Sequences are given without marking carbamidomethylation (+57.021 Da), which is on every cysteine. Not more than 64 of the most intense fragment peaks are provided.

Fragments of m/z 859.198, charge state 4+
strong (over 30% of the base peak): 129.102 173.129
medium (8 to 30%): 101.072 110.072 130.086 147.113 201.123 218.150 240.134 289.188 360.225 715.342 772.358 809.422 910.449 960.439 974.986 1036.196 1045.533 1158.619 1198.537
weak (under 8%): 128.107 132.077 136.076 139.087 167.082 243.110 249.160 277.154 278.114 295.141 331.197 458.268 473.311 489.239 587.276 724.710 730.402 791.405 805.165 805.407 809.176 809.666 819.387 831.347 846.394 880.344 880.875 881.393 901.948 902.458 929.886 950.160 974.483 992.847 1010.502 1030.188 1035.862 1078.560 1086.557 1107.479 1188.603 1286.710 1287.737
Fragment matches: 147.113 is y1 +K, 218.150 is y2 +A, 289.188 is y3 +A, 360.225 is y4 +A, 473.311 is y5 +L, 730.402 is y7 +EQ, 1045.533 is y9 +WE, 1158.619 is y10 +L, 1286.710 is y11 +K, 992.847 is y25 3+, 1035.862 is y26 3+ +E, 1078.560 is y27 3+ +K, 809.176 is y27 4+, 201.123 is b2 +TV, 1010.502 is b17 2+, 129.102 is y1-H2O, 130.086 is y1-NH3, 173.129 is a2, 101.072 is Imm-Q, 110.072 is Imm-H, 809.422 is y27 4+ isotope, 809.666 is y27 4+ 2nd isotope, 1036.196 is y26 3+ isotope
Candidate: TVKEEAEKPEREAKEQHQKLWEEQLAAAK
Assignment confidence: fairly confident
Formula: C149H241N43O50
Organism: Homo sapiens
Neutral mass: 3432.763 Da

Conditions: The sample originates from Homo sapiens. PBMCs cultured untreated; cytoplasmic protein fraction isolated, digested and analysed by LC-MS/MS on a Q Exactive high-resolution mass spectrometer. Conditions of this sample: material: peripheral blood mononuclear cells; treatment: untreated control; extract: cytoplasmic proteins; method: LC-MS/MS, Q Exactive. The enzyme used for digestion was trypsin. The fragments were produced by HCD.